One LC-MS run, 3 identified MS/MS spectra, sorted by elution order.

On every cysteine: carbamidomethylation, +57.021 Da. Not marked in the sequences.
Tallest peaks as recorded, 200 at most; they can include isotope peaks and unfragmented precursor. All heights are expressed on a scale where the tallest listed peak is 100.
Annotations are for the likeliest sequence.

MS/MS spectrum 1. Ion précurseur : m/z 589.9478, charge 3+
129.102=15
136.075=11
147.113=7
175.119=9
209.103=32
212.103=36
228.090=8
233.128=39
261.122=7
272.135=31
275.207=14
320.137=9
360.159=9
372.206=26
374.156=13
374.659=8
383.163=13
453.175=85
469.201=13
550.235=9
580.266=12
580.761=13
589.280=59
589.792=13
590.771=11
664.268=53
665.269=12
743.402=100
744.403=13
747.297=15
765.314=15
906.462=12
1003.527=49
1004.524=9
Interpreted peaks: 147.113 is y1 +K, 275.207 is y2 +K, 743.402 is y7, 372.206 is y7^2+, 906.462 is y8 +Y, 1003.527 is y9 +P, 209.103 is b2 +HA, 453.175 is b4 +ED, 550.235 is b5 +P, 664.268 is b6 +N, 765.314 is b7 +T, 383.163 is b7^2+, 129.102 is y1-18, 320.137 is b3-18, 747.297 is b7-18, 374.156 is b7-18^2+, 212.103 is internal PN, 233.128 is internal PY-28, 261.122 is internal PY, 469.201 is internal PNAAD, 136.075 is imm Y, 374.659 is b7-18^2+ M+1, 665.269 is b6 M+1, 744.403 is y7 M+1, 1004.524 is y9 M+1
Candidates: {"HAEDPNTPYPNAADKK": "very high, 99%"}

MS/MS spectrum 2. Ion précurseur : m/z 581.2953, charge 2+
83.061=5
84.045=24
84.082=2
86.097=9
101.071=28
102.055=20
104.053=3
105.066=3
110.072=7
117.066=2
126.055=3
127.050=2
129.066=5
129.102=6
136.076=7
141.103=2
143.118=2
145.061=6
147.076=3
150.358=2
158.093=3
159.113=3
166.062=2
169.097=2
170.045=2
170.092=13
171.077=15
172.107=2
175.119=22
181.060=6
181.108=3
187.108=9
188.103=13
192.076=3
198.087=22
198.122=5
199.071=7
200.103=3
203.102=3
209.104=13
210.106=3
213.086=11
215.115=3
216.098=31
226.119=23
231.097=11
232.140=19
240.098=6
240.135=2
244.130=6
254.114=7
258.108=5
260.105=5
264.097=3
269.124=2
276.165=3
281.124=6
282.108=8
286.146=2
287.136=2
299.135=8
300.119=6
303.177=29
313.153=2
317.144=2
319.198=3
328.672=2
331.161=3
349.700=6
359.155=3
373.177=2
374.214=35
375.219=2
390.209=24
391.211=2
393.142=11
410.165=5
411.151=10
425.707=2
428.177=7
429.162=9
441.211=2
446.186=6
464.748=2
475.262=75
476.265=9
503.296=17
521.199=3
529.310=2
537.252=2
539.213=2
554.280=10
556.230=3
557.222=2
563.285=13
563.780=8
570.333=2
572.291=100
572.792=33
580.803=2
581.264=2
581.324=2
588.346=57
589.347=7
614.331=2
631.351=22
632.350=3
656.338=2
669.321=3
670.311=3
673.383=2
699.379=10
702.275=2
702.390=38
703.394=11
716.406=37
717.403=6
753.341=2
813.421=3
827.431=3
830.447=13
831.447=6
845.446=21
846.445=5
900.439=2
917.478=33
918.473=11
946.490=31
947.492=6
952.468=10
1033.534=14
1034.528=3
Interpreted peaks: 175.119 is y1 +R, 232.140 is y2 +G, 303.177 is y3 +A, 374.214 is y4 +A, 475.262 is y5 +T, 588.346 is y6 +L, 716.406 is y7 +Q, 845.446 is y8 +E, 946.490 is y9 +T, 1033.534 is y10 +S, 216.098 is b2 +QS, 317.144 is b3 +T, 446.186 is b4 +E, 158.093 is y1-17, 215.115 is y2-17, 570.333 is y6-18, 699.379 is y7-17, 349.700 is y7-18^2+, 827.431 is y8-18, 464.748 is y9-18^2+, 198.087 is b2-18, 199.071 is b2-17, 299.135 is b3-18, 300.119 is b3-17, 428.177 is b4-18, 429.162 is b4-17, 556.230 is b5-18, 557.222 is b5-17, 669.321 is b6-18, 670.311 is b6-17, 101.071 is a1, 188.103 is a2, 572.291 is precursor-18^2+, 129.066 is internal AG, 200.103 is internal AAG, 203.102 is internal TE-28, 213.086 is internal TE-18, 226.119 is internal TAA-18, 231.097 is internal TE, 240.098 is internal EQ-18, 244.130 is internal TAA, 258.108 is internal EQ, 359.155 is internal TEQ, 84.045 is imm E-18, 86.097 is imm L/I, 102.055 is imm E, 375.219 is y4 M+1, 476.265 is y5 M+1, 572.792 is precursor-18^2+ M+1, 589.347 is y6 M+1, 717.403 is y7 M+1, 846.445 is y8 M+1, 947.492 is y9 M+1, 1034.528 is y10 M+1
Candidates: {"QSTEQLTAAGR": "very high, 99%"}

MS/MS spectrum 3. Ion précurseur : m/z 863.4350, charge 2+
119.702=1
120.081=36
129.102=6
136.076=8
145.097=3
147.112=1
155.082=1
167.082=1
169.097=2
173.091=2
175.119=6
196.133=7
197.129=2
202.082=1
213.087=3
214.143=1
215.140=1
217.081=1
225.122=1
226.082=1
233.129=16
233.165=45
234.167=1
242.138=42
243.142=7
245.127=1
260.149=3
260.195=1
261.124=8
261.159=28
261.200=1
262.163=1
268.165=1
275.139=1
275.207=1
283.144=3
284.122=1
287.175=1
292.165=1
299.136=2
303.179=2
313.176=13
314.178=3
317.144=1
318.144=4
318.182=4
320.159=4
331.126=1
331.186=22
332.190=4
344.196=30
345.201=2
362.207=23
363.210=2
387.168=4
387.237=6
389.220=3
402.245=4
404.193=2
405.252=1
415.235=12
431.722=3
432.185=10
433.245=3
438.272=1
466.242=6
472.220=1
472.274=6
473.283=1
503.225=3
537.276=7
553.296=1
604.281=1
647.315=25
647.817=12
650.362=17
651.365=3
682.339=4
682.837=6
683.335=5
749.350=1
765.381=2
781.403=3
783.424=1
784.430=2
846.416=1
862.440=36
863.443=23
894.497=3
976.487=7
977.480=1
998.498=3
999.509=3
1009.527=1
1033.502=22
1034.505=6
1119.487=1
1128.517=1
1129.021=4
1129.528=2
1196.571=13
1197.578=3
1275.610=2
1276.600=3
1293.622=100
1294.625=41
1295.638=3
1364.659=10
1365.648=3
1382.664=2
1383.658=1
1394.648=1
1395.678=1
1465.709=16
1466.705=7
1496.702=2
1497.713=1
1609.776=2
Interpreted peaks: 175.119 is y1 +R, 303.179 is y2 +Q, 466.242 is y3 +Y, 537.276 is y4 +A, 650.362 is y5 +L, 765.381 is y6 +D, 431.722 is y7^2+ +P, 976.487 is y8 +N, 1033.502 is y9 +G, 1196.571 is y10 +Y, 1293.622 is y11 +P, 647.315 is y11^2+, 1364.659 is y12 +A, 682.837 is y12^2+, 1465.709 is y13 +T, 261.159 is b2 +FI, 362.207 is b3 +T, 433.245 is b4 +A, 1275.610 is y11-18, 1276.600 is y11-17, 344.196 is b3-18, 415.235 is b4-18, 846.416 is b8-18, 233.165 is a2, 405.252 is a4, 145.097 is internal TA-28, 155.082 is internal TA-18, 169.097 is internal AP, 173.091 is internal TA, 197.129 is internal IT-18, 213.087 is internal PD, 215.140 is internal IT, 233.129 is internal PY-28, 261.124 is internal PY, 318.144 is internal PYG, 432.185 is internal PYGN, 120.081 is imm F, 136.076 is imm Y, 234.167 is a2 M+1, 262.163 is b2 M+1, 345.201 is b3-18 M+1, 363.210 is b3 M+1, 647.817 is y11^2+ M+1, 651.365 is y5 M+1, 683.335 is y12^2+ M+1, 1034.505 is y9 M+1, 1197.578 is y10 M+1, 1294.625 is y11 M+1, 1295.638 is y11 M+2, 1466.705 is y13 M+1
Candidates: {"FITAPYGNPDLAYQR": "very high, 99%"}

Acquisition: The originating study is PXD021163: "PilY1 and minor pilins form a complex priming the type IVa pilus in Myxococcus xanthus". Sample source (organism): Myxococcus xanthus DK 1622. The study asks how PilY1 and four minor pilins contribute to type IVa pilus extension in Myxococcus xanthus. Label-free proteomics was used on whole-cell extracts of cells grown on CTT agar and on pull-downs of tagged PilY1.3 or PilW3 against tagged GFP controls, to find interaction partners within the pilus machine. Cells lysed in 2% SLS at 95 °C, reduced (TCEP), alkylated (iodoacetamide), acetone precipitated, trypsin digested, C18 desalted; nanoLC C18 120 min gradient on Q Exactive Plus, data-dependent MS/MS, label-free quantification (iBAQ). Conditions of this sample: strain: DK1622 derivative. The protein sample was treated with trypsin for digestion.